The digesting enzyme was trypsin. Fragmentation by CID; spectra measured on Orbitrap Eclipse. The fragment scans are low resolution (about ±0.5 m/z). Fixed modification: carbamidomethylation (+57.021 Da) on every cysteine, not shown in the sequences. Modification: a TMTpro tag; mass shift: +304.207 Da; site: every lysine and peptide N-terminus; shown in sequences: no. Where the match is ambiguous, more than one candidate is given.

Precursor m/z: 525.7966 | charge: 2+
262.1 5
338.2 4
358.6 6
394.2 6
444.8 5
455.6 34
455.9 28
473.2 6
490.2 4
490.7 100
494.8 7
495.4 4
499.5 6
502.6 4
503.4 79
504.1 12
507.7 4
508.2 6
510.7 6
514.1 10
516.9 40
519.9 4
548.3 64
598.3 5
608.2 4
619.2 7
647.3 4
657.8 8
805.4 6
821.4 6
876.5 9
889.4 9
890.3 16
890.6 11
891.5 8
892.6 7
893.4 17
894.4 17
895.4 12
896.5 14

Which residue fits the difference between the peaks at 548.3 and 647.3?
Here the gap is 99.0, a match for valine (V) with its residue mass of 99.1.

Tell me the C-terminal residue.
Residue: arginine (R).

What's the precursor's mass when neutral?
The value is 1049.579 Da, the product of (m/z − 1.00728) and 2.

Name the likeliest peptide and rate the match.
* GADVSAAR 95%

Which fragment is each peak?
- 503.4: y5
- 548.3: b3 +GAD
- 647.3: b4 +V
- 805.4: b6 +SA
- 876.5: b7 +A
- 516.9: p-H2O^2

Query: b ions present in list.
b3, b4, b6 and b7.